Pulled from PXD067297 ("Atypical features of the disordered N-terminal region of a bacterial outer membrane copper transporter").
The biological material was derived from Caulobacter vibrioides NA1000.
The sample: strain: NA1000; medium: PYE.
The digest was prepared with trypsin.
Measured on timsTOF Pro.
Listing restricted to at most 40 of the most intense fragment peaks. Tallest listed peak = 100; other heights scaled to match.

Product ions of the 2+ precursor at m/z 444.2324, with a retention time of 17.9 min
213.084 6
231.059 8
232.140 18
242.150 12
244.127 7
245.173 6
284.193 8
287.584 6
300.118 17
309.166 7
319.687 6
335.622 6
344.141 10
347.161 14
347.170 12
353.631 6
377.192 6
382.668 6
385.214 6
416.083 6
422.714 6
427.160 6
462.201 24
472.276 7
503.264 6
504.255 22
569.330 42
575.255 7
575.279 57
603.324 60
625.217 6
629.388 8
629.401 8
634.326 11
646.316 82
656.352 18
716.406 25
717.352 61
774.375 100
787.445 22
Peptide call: LGAALDDGR
Posterior probability: 99%
Close rivals: -
PTMs: none
Molecular formula: C36H62N12O14
Theoretical neutral mass: 886.4508 Da
Explained intensity: 46%
Protein's organism: Caulobacter vibrioides
Residues whose order the peaks leave open: L5-D6, G8-R9
Fragment annotation:
m/z 232.140: y2
m/z 242.150: b3
m/z 347.170: y3
m/z 575.279: y5
m/z 646.316: y6
m/z 717.352: y7
m/z 774.375: y8